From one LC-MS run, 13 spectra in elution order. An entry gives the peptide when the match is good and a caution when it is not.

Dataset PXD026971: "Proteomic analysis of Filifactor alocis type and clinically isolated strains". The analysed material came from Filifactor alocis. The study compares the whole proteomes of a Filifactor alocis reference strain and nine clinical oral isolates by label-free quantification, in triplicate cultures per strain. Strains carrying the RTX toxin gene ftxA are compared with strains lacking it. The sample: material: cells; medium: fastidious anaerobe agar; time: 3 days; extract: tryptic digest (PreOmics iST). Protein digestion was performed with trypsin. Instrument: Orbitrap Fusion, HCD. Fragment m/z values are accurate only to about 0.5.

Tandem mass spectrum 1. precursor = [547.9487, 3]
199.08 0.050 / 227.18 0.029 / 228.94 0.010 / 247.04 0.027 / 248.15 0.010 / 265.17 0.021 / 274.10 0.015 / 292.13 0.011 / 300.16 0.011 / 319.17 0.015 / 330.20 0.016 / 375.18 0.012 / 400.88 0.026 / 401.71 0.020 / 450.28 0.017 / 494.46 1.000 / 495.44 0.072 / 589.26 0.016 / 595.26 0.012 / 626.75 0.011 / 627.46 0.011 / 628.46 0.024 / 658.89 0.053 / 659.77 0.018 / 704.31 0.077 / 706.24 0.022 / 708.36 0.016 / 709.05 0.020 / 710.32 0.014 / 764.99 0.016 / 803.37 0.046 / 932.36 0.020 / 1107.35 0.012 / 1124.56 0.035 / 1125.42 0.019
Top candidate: ILYKN(+0.98)GNQYPMATK
Estimated confidence: 55%
Lower-ranked matches: ILYKNGNQ(+0.98)YPMATK (prob. 20%); ILYKNGN(+0.98)QYPMATK (prob. 10%)
These differ only in where the modification sits.
Protein match: Copper amine oxidase domain protein (HMPREF0389_01225, D6GSY8)
Ions assigned for the leading candidate: 199.08 a2, 227.18 b2, 1124.56 y10, 1125.42 y10 isotope

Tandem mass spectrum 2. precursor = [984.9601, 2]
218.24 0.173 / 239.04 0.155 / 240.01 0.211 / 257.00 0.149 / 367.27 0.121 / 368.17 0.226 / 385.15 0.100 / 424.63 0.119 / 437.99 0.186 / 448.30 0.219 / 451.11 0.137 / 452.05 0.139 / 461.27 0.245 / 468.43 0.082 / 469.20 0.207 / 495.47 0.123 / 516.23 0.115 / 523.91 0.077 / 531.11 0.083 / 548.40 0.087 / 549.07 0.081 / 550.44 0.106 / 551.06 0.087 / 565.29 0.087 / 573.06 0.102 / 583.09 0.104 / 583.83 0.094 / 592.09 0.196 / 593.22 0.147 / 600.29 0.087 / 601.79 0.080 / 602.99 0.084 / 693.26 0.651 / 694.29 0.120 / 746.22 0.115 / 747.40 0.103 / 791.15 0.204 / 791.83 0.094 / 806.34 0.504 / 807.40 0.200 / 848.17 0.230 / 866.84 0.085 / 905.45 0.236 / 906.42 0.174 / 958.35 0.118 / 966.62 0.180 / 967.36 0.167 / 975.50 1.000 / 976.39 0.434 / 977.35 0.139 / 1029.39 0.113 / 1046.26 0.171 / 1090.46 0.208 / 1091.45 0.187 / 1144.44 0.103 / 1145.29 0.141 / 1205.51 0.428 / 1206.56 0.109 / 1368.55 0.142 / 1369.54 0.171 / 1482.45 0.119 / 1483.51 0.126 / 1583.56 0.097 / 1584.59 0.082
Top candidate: QQQTNYDNAVITMNEAK as its M+1 isotope
Estimated confidence: 99%
Modifications: none
Molecular formula: C81H130N24O31S
Calculated monoisotopic mass: 1966.9055 Da
Protein match: Efflux transporter, RND family, MFP subunit (HMPREF0389_01562, D6GTX2)
Ions assigned: 218.24 y2, 239.04 b2-H2O, 240.01 b2-NH3, 257.00 b2, 368.17 b3-NH3, 385.15 b3, 461.27 y4, 469.20 b4-NH3, 583.09 b5-NH3, 592.09 y5, 600.29 b5, 693.26 y6, 694.29 y6 isotope, 746.22 b6-NH3, 806.34 y7, 807.40 y7 isotope, 905.45 y8, 906.42 y8 isotope, 975.50 parent-H2O++, 1046.26 b9-NH3, 1090.46 y10, 1144.44 b10-H2O, 1205.51 y11, 1206.56 y11 isotope, 1368.55 y12, 1583.56 y14, 1584.59 y14 isotope

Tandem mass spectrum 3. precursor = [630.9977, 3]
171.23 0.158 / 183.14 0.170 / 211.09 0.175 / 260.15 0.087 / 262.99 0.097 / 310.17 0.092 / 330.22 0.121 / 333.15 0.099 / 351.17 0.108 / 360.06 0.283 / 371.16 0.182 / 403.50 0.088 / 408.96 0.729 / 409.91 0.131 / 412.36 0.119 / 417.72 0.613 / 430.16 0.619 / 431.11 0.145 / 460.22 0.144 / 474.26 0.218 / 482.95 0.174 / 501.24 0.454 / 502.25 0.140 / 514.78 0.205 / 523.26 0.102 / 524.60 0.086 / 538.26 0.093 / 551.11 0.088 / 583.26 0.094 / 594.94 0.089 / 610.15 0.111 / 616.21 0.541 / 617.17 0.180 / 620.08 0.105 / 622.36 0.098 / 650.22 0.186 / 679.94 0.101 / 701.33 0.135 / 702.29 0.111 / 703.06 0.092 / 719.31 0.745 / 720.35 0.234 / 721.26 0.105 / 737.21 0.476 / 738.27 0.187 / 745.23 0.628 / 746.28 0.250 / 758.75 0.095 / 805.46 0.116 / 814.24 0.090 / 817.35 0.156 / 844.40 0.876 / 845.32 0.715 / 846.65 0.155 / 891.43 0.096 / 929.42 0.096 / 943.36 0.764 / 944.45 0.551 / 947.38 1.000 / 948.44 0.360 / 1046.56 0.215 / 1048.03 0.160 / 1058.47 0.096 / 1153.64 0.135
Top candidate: QIHDGVSPIVVEDAPWK as its M+1 isotope
Estimated confidence: 99%
Modifications: none
Molecular formula: C86H132N22O26
Calculated monoisotopic mass: 1888.9683 Da
Protein match: Ankyrin repeat protein (HMPREF0389_00725, D6GPV2)
Ions assigned: 333.15 y2, 351.17 a3, 417.72 b8++, 430.16 y3, 431.11 y3 isotope, 474.26 b9++, 501.24 y4, 502.25 y4 isotope, 514.78 b10-H2O++, 551.11 b5, 616.21 y5, 617.17 y5 isotope, 650.22 b6, 719.31 b7-H2O, 720.35 b7-H2O isotope, 737.21 b7, 738.27 b7 isotope, 745.23 y6, 746.28 y6 isotope, 844.40 y7, 929.42 b9-H2O, 943.36 y8, 944.45 y8 isotope, 947.38 b9, 948.44 b9 isotope, 1046.56 b10, 1153.64 y10

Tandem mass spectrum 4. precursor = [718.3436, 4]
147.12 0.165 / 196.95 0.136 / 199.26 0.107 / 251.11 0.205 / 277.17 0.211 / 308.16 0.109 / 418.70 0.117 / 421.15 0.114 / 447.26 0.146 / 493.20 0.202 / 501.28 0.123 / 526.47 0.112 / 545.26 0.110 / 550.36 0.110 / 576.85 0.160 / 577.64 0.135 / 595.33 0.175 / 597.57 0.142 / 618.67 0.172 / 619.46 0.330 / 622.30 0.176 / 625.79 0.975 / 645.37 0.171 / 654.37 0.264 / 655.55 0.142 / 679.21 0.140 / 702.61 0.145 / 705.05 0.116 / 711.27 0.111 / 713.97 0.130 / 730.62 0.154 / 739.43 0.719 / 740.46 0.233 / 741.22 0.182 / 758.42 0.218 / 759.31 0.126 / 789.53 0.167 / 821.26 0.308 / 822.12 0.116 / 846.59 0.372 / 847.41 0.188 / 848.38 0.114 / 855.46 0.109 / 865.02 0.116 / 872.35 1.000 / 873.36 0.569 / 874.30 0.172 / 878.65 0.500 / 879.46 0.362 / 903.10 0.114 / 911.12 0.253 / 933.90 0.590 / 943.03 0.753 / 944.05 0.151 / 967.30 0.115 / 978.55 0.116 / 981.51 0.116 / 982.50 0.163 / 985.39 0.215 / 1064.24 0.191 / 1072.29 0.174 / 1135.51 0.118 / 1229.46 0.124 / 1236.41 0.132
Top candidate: IHGISSYNIEDYGLATASMHGSGLTM(+15.99)K as its M+1 isotope
Estimated confidence: 90%
Lower-ranked matches: IHGISSYNIEDYGLATASM(+15.99)HGSGLTMK as its M+1 isotope (prob. 5%)
These differ only in where the modification sits.
Modifications: oxidation on M26
Molecular formula: C123H193N33O42S2
Calculated monoisotopic mass: 2868.3422 Da
Protein match: 2,4-diaminopentanoate dehydrogenase C-terminal domain-containing protein (HMPREF0389_01077, D6GQV1)
Ions assigned for the leading candidate: 147.12 y1, 251.11 b2, 277.17 y2-NH3, 308.16 b3, 421.15 b4, 493.20 b9++ or y15+++, 595.33 b6, 654.37 y13++, 711.27 y14++, 739.43 y15++, 758.42 b7, 759.31 b7 isotope, 821.26 y16++, 846.59 y8, 847.41 y8 isotope, 855.46 b8-NH3, 872.35 b8, 873.36 b8 isotope, 878.65 y17++, 933.90 y18-H2O++, 943.03 y18++, 985.39 b9, 1135.51 y11, 1229.46 b11, 1236.41 y12

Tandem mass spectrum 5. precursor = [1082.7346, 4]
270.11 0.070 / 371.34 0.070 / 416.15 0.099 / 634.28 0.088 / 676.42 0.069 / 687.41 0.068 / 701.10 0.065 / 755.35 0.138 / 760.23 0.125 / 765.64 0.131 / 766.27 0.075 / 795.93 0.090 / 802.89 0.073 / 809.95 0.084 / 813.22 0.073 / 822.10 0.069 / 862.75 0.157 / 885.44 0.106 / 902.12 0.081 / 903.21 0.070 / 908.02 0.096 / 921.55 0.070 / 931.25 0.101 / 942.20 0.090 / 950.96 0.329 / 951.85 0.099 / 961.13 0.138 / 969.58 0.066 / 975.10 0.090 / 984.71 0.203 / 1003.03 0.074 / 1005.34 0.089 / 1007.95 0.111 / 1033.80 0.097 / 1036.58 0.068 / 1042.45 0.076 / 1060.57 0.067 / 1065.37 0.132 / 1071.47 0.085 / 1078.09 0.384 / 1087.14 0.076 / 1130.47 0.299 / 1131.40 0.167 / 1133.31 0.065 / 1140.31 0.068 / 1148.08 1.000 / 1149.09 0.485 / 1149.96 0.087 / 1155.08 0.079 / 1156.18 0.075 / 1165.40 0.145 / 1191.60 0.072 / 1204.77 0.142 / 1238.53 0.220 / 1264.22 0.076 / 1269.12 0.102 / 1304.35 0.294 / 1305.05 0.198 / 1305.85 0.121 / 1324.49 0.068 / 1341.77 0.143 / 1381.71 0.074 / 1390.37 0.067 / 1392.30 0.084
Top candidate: QGTEPTSYSSDHQEEELLPDDEDLTELHPEETSGQGGIR as its M+2 isotope
Estimated confidence: 90%
Modifications: none
Molecular formula: C179H273N49O76
Calculated monoisotopic mass: 4324.9004 Da
Protein match: Penicillin-binding protein 1A (HMPREF0389_01514, D6GTS5)
Ions assigned: 416.15 b4, 634.28 y12++, 755.35 y14++, 950.96 b17-H2O++ or b9, 984.71 y18++, 1065.37 b19++, 1078.09 parent-H2O++++, 1130.47 y11, 1131.40 y11 isotope, 1148.08 y21++, 1155.08 y31+++, 1204.77 y22++, 1238.53 y33+++, 1304.35 y35+++, 1390.37 y25++

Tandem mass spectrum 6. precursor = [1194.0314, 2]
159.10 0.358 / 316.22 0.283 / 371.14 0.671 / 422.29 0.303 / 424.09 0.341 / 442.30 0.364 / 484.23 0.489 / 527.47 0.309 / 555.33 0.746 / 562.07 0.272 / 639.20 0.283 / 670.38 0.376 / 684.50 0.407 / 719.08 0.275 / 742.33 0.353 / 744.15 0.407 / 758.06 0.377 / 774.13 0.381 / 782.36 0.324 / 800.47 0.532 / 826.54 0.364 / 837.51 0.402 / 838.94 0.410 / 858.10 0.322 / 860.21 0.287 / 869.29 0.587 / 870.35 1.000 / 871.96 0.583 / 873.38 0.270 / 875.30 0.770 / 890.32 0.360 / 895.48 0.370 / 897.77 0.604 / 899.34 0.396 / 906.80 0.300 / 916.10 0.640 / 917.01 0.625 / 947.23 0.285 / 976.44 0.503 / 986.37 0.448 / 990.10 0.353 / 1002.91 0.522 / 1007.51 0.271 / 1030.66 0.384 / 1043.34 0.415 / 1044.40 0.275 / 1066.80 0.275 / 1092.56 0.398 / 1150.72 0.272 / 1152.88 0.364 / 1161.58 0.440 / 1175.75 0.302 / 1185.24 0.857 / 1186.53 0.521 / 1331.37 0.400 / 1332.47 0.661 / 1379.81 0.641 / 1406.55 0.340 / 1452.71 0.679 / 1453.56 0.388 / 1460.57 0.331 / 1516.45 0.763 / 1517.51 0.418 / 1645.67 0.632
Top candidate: APSADLWEGQTDEIEM(+15.99)GTTYR as its M+1 isotope
Estimated confidence: 90%
Modifications: oxidation on M16
Molecular formula: C101H152N26O39S
Calculated monoisotopic mass: 2385.0431 Da
Protein match: NH(3)-dependent NAD(+) synthetase (nadE, D6GQG6)
Ions assigned: 159.10 Imm-W, 424.09 b5-H2O, 442.30 b5, 555.33 b6, 744.15 y6, 870.35 b8, 873.38 y7, 986.37 y8, 1030.66 y17++, 1331.37 y11, 1516.45 y13, 1517.51 y13 isotope, 1645.67 y14

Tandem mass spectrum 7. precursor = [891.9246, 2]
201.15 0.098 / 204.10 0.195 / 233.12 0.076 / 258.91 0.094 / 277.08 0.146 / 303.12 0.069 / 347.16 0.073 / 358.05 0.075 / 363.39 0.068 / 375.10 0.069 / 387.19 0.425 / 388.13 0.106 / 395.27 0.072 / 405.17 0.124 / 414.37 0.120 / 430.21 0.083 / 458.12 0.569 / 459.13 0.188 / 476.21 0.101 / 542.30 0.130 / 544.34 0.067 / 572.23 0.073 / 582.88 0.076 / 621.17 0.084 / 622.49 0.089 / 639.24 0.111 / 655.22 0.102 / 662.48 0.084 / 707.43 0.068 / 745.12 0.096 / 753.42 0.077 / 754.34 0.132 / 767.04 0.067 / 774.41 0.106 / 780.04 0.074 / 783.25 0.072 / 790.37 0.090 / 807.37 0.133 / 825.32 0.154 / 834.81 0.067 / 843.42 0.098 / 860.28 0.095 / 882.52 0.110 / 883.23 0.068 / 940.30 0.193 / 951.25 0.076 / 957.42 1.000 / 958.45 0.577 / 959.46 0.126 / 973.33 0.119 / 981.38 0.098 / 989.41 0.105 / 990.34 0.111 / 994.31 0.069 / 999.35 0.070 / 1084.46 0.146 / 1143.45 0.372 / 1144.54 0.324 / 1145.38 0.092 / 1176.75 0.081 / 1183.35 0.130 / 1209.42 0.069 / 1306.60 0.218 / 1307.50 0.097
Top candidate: EM(+15.99)QAYWPANMQIVGK as its M+1 isotope
Estimated confidence: 99%
Modifications: oxidation on M2
Molecular formula: C79H120N20O23S2
Calculated monoisotopic mass: 1780.8277 Da
Protein match: Methionine--tRNA ligase (metG, D6GRZ5)
Ions assigned: 204.10 y2, 277.08 b2, 303.12 y3, 387.19 b3-H2O, 395.27 y7++, 405.17 b3, 458.12 b4-H2O, 476.21 b4, 544.34 y5, 572.23 y10++, 621.17 b5-H2O, 639.24 b5, 753.42 y13++, 807.37 b6-H2O, 825.32 b6, 843.42 y8-NH3, 882.52 parent-H2O++, 957.42 y9, 958.45 y9 isotope, 1143.45 y10, 1144.54 y10 isotope, 1306.60 y11, 1307.50 y11 isotope

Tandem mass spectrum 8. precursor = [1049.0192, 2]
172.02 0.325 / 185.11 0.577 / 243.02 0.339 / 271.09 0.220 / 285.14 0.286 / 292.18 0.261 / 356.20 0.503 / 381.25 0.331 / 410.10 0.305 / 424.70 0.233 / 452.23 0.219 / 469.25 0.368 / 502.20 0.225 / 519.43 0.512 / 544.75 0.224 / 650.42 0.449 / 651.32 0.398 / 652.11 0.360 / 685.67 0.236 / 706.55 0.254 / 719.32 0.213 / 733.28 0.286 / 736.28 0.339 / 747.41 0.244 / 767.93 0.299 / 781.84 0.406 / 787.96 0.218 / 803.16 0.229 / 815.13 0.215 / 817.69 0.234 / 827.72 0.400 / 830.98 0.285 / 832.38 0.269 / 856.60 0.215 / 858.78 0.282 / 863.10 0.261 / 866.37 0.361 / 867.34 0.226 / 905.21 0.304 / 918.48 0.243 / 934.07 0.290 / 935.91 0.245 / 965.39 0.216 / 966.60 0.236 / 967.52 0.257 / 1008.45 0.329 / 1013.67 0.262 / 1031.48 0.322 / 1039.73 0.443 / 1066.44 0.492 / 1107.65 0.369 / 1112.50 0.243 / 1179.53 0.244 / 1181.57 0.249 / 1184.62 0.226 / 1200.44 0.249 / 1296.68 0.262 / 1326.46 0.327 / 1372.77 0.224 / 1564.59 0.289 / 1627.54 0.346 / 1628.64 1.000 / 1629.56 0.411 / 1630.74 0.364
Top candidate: IANGIADDM(+15.99)ITTTIMATEAK as its M+1 isotope
Estimated confidence: 90%
Modifications: oxidation on M9
Molecular formula: C87H150N22O33S2
Calculated monoisotopic mass: 2095.0177 Da
Protein match: Coenzyme A biosynthesis bifunctional protein CoaBC (coaBC, D6GR59)
Ions assigned: 185.11 b2, 271.09 a3, 356.20 b4, 452.23 b5-NH3, 469.25 b5, 502.20 y5-NH3, 519.43 y5, 650.42 y6, 965.39 y9, 1039.73 parent-H2O++, 1066.44 y10, 1179.53 y11, 1326.46 y12, 1627.54 y15

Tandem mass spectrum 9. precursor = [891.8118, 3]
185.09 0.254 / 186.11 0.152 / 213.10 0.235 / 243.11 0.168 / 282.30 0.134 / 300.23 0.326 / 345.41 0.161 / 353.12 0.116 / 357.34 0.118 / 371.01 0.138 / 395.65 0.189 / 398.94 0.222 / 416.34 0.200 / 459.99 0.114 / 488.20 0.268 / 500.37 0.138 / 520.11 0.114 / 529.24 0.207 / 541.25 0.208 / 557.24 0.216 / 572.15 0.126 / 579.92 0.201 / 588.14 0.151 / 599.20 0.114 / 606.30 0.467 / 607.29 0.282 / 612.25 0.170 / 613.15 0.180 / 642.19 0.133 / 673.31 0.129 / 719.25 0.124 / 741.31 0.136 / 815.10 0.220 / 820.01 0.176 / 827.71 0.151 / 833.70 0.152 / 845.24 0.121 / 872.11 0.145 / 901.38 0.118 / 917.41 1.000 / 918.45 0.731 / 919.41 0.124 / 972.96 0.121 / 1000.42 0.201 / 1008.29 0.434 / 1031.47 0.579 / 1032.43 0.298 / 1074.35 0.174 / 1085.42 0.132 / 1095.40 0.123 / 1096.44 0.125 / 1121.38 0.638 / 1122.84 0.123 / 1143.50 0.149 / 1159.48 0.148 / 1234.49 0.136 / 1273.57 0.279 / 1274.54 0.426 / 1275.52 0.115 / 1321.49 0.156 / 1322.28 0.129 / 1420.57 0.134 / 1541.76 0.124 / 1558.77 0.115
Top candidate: VISLQAESTAIDAVNQNPTISTSLAK as its M+2 isotope
Estimated confidence: 98%
Modifications: none
Molecular formula: C114H195N31O42
Calculated monoisotopic mass: 2670.4076 Da
Protein match: ABC transporter, substrate-binding protein, family 3 (HMPREF0389_00888, D6GQB3)
Ions assigned: 185.09 a2, 213.10 b2, 300.23 b3, 541.25 b5, 606.30 y6, 612.25 b6, 719.25 y7, 741.31 b7, 872.11 y17++, 901.38 a9, 917.41 y9, 918.45 y9 isotope, 1000.42 b10, 1031.47 y10, 1032.43 y10 isotope, 1096.44 b11-NH3, 1159.48 y11, 1273.57 y12, 1558.77 y15

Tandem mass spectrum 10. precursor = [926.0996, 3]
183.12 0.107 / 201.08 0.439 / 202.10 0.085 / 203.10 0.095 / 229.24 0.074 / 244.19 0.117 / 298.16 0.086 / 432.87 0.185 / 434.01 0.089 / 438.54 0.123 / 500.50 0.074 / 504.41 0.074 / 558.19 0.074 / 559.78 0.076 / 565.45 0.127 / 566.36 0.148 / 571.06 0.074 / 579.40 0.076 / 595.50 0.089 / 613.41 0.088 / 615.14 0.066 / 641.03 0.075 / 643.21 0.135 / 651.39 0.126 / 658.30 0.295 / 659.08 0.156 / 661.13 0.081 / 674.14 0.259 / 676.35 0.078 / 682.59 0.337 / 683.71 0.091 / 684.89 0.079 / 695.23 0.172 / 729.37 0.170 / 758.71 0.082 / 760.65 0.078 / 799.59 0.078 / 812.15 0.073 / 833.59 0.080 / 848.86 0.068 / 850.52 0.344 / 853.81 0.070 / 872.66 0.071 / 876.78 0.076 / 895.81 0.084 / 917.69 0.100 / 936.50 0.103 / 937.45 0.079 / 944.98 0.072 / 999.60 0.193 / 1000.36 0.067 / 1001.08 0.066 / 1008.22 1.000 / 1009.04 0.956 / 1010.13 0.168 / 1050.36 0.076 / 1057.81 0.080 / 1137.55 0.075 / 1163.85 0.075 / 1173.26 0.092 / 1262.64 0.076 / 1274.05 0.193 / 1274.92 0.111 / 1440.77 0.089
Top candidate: EVSDDDVPSNFEYNNLEEIVYRK as its M+2 isotope
Estimated confidence: 75%
Lower-ranked matches: EVSDDDVPSN(+0.98)FEYNNLEEIVYRK as its M+1 isotope (prob. 10%)
A deamidated peptide is hard to tell from a heavier isotope of the unmodified one.
Protein match: FtsK/SpoIIIE family protein (HMPREF0389_00050, D6GR46)
Ions assigned for the leading candidate: 201.08 a2, 229.24 b2, 298.16 b3-H2O, 565.45 y4, 643.21 b6-H2O, 661.13 b6, 936.50 y7, 1008.22 y16++, 1057.81 y17++, 1274.05 y21++, 1440.77 y11

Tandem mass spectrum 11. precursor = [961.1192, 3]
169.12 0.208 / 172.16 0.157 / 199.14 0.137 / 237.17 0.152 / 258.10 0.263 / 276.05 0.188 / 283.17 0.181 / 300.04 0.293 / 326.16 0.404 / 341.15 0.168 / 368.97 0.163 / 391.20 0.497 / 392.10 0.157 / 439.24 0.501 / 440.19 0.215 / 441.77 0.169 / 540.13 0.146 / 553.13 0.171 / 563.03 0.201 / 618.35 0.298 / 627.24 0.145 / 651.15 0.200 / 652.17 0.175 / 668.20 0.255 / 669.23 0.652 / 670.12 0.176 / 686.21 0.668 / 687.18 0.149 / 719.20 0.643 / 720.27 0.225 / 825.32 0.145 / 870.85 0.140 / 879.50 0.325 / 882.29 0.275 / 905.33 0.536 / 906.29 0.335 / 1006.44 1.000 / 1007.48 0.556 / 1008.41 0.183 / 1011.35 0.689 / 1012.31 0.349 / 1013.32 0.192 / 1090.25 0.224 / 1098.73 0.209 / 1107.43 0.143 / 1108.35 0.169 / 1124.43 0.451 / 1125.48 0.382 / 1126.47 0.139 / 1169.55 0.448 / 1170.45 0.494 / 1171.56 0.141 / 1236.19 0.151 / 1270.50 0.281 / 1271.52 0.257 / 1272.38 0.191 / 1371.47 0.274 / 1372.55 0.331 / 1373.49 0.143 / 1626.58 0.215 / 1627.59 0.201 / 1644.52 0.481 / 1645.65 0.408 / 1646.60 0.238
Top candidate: NGQEEGAPVELIN(+0.98)GTTTYTWTNLDEK
Estimated confidence: 90%
Modifications: deamidation on N13
Molecular formula: C124H189N31O48
Calculated monoisotopic mass: 2880.3301 Da
Error: +2.0 ppm
Protein match: LPXTG-motif cell wall anchor domain protein (HMPREF0389_01336, D6GT98)
Ions assigned: 258.10 y2-H2O, 276.05 y2, 300.04 b3, 391.20 y3, 392.10 y3 isotope, 441.77 b9++, 540.13 b5-H2O, 618.35 y5, 686.21 b7, 687.18 b7 isotope, 719.20 y6, 720.27 y6 isotope, 870.85 y15-NH3++ or y15-H2O++, 879.50 y15++, 882.29 b9, 905.33 y7, 906.29 y7 isotope, 1006.44 y8, 1007.48 y8 isotope, 1011.35 b10, 1012.31 b10 isotope, 1098.73 y19++, 1107.43 b11-NH3, 1124.43 b11, 1125.48 b11 isotope, 1169.55 y9, 1270.50 y10, 1271.52 y10 isotope, 1371.47 y11, 1644.52 y14, 1645.65 y14 isotope

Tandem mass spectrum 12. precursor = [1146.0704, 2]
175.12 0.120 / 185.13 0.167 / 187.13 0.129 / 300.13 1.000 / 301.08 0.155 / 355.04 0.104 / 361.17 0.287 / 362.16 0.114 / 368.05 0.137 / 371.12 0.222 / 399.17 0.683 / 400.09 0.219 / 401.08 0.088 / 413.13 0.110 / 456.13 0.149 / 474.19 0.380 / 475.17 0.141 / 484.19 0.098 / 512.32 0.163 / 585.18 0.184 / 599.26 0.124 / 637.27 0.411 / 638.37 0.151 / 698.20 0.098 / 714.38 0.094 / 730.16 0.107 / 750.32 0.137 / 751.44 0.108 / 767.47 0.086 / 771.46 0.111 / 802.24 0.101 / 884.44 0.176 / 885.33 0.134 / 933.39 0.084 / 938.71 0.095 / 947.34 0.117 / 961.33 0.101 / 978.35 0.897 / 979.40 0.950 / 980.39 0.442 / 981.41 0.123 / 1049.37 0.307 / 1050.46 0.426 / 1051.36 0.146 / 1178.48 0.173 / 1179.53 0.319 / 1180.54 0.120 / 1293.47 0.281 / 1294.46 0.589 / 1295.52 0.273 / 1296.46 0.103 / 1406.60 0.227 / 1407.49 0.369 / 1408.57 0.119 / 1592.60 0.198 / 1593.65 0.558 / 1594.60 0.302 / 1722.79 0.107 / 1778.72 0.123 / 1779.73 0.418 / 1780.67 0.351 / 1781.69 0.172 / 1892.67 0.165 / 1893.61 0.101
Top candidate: GEIVIGEGELDEAPMLYIGER as its M+1 isotope
Estimated confidence: 99%
Modifications: none
Molecular formula: C100H160N24O35S
Calculated monoisotopic mass: 2289.1199 Da
Protein match: Fructose-1,6-bisphosphatase (glpX, D6GTZ3)
Ions assigned: 175.12 y1, 187.13 b2, 300.13 b3, 361.17 y3, 371.12 a4, 399.17 b4, 400.09 b4 isotope, 456.13 y4-H2O, 474.19 y4, 475.17 y4 isotope, 484.19 a5, 512.32 b5, 637.27 y5, 638.37 y5 isotope, 698.20 b7, 750.32 y6, 884.44 b9, 961.33 y8-NH3, 978.35 y8, 979.40 b10-H2O, 980.39 b10-H2O isotope, 1049.37 y9, 1178.48 y10, 1293.47 y11, 1294.46 b13-H2O, 1295.52 b13-H2O isotope, 1406.60 y12, 1592.60 y14, 1778.72 y16

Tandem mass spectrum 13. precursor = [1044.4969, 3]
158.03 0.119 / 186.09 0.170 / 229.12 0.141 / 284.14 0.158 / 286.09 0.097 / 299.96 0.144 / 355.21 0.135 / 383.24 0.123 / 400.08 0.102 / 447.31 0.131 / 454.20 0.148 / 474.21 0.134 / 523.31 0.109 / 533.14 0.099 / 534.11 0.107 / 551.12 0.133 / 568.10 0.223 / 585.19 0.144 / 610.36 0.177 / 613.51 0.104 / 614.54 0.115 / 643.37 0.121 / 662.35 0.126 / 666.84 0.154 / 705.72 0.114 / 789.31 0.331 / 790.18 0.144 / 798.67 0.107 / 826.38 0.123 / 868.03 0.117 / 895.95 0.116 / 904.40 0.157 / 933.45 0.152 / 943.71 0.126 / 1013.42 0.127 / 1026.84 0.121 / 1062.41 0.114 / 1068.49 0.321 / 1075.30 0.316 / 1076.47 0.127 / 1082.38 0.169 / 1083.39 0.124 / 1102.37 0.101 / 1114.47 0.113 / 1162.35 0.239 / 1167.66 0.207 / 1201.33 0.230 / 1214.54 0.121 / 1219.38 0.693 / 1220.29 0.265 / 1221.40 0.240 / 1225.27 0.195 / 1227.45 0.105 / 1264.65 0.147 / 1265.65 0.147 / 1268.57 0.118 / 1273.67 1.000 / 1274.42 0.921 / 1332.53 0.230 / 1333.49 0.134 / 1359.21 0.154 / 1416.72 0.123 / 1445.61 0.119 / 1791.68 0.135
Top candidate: NANNGNPDGLFLLSEELLGSGNDGGVEYHK as its M+1 isotope
Estimated confidence: 99%
Modifications: none
Molecular formula: C134H204N38O49
Calculated monoisotopic mass: 3129.4639 Da
Protein match: Copper amine oxidase domain protein (HMPREF0389_00784, D6GQ09)
Ions assigned: 158.03 a2, 186.09 b2, 284.14 y2, 299.96 b3, 447.31 y3, 568.10 b6-NH3, 585.19 b6, 610.36 y12++, 666.84 y13++, 789.31 y7, 790.18 y7 isotope, 895.95 y17++, 904.40 y8, 1075.30 y10, 1076.47 y10 isotope, 1082.38 y20++, 1114.47 b11, 1162.35 y11, 1167.66 y22++, 1219.38 y12, 1220.29 y12 isotope, 1225.27 y23++, 1227.45 b12, 1264.65 y24-H2O++, 1273.67 y24++, 1332.53 y13, 1333.49 y13 isotope, 1359.21 y26++, 1445.61 y14